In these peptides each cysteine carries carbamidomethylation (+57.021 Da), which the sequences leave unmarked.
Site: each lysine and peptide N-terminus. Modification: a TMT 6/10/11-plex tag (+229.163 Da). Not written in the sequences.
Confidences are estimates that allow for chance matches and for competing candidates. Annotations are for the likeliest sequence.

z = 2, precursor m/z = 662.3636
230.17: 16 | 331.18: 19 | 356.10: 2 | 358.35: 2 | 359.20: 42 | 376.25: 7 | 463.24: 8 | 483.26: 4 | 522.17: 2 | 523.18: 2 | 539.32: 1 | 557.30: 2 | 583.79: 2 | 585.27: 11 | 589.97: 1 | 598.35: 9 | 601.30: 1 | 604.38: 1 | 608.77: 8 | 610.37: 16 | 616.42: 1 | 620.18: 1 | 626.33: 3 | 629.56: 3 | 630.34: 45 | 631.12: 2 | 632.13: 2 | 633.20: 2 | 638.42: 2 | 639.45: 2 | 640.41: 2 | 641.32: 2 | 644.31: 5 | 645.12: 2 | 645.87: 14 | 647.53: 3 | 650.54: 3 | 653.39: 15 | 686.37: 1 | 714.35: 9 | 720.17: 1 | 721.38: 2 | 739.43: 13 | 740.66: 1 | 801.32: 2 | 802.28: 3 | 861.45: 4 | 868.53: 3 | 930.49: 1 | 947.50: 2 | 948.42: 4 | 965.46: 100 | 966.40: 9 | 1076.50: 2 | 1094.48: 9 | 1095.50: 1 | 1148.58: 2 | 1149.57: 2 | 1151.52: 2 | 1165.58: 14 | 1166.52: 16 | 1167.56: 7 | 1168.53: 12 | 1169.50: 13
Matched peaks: a1 = 331.18, b1 = 359.20, y1 = 376.25, y2 = 463.24, y6²⁺ = 483.26, a3 = 557.30, b3 = 585.27, y3 = 610.37, prec-H2O²⁺ = 653.39, b4 = 714.35, y4 = 739.43, b5 = 861.45, y5 = 868.53, y6-H2O = 947.50, y6 = 965.46, y6 13C = 966.40
Best candidate: EPEEFSK
Certainty: confident, 99%
PTMs: only the fixed ones; Elemental formula: C54[13C]8H96N10[15N]2O19; Mass error: +0.2 ppm; Bonds covered: 6 of 6; Protein: FSD1-like protein (FSD1L, Q9BXM9); Position in protein: 141-147; Species: Homo sapiens; Order not fixed by the main ion series: none

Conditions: Organism(s): Homo sapiens. Recorded for this sample: run type: fraction series; strain: Jurkat; material: cells; health: T-cell acute lymphoblastic leukemia cell line; time: 4 hours; tmt channels: vehicle (DMSO) x3, ALV1 1 µM, ALV2 1 µM; fraction: 6. Proteins were subjected to digestion with trypsin. Run on Orbitrap Fusion Lumos, fragmented with CID. Fragment masses are of low resolution, good to about 0.5 m/z.